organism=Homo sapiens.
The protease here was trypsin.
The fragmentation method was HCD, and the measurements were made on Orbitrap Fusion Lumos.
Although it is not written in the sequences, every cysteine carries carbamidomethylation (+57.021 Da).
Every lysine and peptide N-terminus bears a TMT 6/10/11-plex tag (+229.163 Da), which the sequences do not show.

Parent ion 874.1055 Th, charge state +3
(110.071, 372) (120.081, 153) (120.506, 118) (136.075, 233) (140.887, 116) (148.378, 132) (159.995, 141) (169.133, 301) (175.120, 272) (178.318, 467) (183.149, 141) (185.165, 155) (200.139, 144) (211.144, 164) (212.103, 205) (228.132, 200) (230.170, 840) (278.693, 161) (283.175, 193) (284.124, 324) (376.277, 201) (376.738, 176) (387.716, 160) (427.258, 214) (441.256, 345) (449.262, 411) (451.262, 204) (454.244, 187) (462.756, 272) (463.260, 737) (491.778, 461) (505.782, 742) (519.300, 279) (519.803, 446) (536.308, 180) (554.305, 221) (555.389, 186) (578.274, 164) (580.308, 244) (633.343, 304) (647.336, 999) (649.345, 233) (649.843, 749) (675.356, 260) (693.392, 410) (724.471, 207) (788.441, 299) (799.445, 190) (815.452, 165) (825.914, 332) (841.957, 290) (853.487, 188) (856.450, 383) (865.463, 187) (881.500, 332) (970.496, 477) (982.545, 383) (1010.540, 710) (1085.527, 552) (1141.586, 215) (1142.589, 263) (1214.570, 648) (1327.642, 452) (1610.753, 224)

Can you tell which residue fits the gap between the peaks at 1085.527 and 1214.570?
The spacing of 129.043 matches glutamate (E), whose residue mass is 129.043.

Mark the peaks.
175.120 y1, 451.262 y3, 580.308 y4, 693.392 y5, 856.450 y6, 970.496 y7, 1085.527 y8, 1214.570 y9, 1327.642 y10, 1610.753 y13, 376.738 b5^2, 881.500 b6, 441.256 b6^2, 1010.540 b7, 505.782 b7^2, 554.305 b8^2, 647.336 b10^2, 825.914 b13^2, 982.545 a7, 284.124 int. EPG, 136.075 immonium Y, 230.170 intact tag

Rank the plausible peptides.
RPTPAEEPGELEDNYLEYLR (prob. 0.99)

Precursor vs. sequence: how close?
The deviation from the calculated m/z of 874.1079 is -2.8 ppm.

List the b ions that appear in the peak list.
b5, b6, b7, b8, b10 and b13.

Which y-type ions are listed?
y1, y3, y4, y5, y6, y7, y8, y9, y10 and y13.

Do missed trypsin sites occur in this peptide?
Zero.